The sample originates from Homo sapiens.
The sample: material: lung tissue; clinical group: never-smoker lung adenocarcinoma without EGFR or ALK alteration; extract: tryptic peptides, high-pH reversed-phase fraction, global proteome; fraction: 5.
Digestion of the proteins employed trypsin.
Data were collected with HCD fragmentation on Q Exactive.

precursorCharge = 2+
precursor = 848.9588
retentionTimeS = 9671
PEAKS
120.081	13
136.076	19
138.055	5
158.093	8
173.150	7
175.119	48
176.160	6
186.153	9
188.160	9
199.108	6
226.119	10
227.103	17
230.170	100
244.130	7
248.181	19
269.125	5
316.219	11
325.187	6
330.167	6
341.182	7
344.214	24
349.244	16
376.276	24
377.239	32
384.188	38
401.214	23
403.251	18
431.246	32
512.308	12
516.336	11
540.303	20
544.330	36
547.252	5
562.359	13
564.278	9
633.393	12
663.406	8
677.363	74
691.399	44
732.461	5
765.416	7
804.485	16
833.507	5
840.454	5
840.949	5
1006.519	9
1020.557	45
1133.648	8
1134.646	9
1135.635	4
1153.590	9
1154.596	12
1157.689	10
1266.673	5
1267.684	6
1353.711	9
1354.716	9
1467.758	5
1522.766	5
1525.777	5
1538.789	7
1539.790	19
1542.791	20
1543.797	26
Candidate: [TMT6plex]-NSLFLTDLYPER - 0.99
Modifications: a TMT 6/10/11-plex tag on the N-terminus
Monoisotopic mass: 1695.9035 Da
Precursor error: -0.3 ppm
Backbone bonds with an ion: 9 of 11
Protein's organism: Homo sapiens
Termini: one end was not made by the enzyme
Annotated peaks: y1 175.119, y3 401.214, y4 564.278, y5 677.363, y8 1006.519, y9 1153.590, y10 1266.673, y11 1353.711, b1 344.214, b2 431.246, b3 544.330, b4 691.399, b5 804.485, b7 1020.557, b8 1133.648, y1-NH3 158.093, y3-NH3 384.188, y4-NH3 547.252, a1 316.219, a2 403.251, a3 516.336, a4 663.406, p-NH3++ 840.454, int(PE-CO) 199.108, int(PE) 227.103, int(LTD) 330.167, imm(F) 120.081, imm(Y) 136.076, whole tag 230.170, p-NH3++ 13C 840.949, b8 13C 1134.646, y9 13C 1154.596, y10 13C 1267.684, y11 13C 1354.716